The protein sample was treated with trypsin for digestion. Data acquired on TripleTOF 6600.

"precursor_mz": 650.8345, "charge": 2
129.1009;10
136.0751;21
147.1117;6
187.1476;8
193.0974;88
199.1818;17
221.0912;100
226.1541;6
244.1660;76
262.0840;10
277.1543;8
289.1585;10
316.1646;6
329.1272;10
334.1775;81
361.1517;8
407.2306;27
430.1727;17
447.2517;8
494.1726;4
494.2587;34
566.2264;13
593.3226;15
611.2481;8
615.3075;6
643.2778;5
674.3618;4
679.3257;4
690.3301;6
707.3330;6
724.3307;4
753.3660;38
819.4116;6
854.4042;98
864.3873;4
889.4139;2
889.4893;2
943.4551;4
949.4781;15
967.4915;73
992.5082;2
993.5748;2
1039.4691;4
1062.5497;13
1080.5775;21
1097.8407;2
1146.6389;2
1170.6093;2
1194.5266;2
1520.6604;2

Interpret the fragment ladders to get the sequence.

Converting the precursor at m/z 650.8345 (2+) to neutral mass gives 1299.654 Da.

y series, C-terminal end first, starting from the mass of water plus a proton (19.018):
y1 147.1117: +128.0939 = K
y2 244.1660: +97.0543 = P
y3 407.2306: +163.0646 = Y
y4 494.2587: +87.0281 = S
y5 593.3226: +99.0639 = V
y6 753.3660: +160.0434 = C(+57.02)
y7 854.4042: +101.0382 = T
y8 967.4915: +113.0873 = L/I
y9 1080.5775: +113.0860 = L/I
What remains between the final y ion and the whole peptide (MH+)? 220.08 = a mass that would fit G + Y

The b series is read from the N-terminus and starts from a proton (1.007):
b2 221.0912: +220.0839 = a mass that would fit G + Y
b3 334.1775: +113.0863 = L/I
b4 447.2517: +113.0742 = L/I

These singly charged ions give only part of the sequence: {220.0839}LLTC(+57.02)VSYPK. Mass does not tell L from I, so L stands for either.

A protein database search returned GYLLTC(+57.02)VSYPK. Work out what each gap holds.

- GY: calculated 220.085, observed 220.0839
Its calculated mass is 1299.653 Da, and the precursor gives 1299.654.

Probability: 0.99
Ion assignments: y1-H2O (129.1009) | immonium Y (136.0751) | y1 (147.1117) | a2 (193.0974) | b2 (221.0912) | y2-H2O (226.1541) | y2 (244.1660) | int(TC(+57.02)) (262.0840) | int(YL) (277.1543) | b3-H2O (316.1646) | b3 (334.1775) | int(TC(+57.02)V) (361.1517) | y3 (407.2306) | b4 (447.2517) | y4 (494.2587) | y5 (593.3226) | b6-H2O (690.3301) | y6 (753.3660) | y7 (854.4042) | y8-H2O (949.4781) | y8 (967.4915) | y9-H2O (1062.5497) | y9 (1080.5775)